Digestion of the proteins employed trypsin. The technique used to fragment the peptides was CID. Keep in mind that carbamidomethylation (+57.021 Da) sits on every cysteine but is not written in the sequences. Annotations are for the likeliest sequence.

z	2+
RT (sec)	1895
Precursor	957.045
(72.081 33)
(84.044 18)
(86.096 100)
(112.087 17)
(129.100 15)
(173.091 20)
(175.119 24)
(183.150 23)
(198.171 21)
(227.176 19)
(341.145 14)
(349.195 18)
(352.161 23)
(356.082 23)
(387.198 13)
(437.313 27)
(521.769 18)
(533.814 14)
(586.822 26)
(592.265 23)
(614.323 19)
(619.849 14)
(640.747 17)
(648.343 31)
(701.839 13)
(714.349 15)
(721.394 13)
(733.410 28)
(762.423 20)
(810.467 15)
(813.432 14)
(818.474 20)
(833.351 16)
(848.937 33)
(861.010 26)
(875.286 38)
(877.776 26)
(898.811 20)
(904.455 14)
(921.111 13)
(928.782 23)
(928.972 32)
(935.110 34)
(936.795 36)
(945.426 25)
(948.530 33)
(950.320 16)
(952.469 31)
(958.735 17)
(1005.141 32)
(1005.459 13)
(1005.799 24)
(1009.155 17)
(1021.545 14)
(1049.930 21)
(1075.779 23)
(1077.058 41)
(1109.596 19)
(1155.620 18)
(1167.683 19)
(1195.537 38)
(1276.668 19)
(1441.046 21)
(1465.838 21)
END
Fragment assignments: none made
Potential peptides: no confident match
Observed mass: 1912.075 Da